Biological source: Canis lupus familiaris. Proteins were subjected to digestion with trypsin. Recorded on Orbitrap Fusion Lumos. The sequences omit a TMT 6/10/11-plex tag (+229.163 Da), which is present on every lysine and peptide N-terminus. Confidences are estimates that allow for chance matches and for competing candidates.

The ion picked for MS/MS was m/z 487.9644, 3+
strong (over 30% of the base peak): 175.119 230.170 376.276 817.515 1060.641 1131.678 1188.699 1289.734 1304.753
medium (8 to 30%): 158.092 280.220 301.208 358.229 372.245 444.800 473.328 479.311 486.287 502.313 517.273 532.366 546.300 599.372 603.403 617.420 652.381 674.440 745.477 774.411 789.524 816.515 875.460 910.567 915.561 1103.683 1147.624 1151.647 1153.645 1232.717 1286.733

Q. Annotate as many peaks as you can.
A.
175.119 y1
546.300 y6
774.411 y8
875.460 y9
817.515 b3
502.313 b5(2+)
1060.641 b6
1131.678 b7
1188.699 b8
158.092 y1-NH3
789.524 a3
1103.683 a7
230.170 tag ion

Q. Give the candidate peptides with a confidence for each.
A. KTEVSGAGVR
Match confidence: 99%

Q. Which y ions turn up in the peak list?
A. y1, y6, y8 and y9.

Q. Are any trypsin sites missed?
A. 1 missed, following K1.

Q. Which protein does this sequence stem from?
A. Desmoglein 3 (DSG2, A0A8C0SF49), residues 1079 to 1088.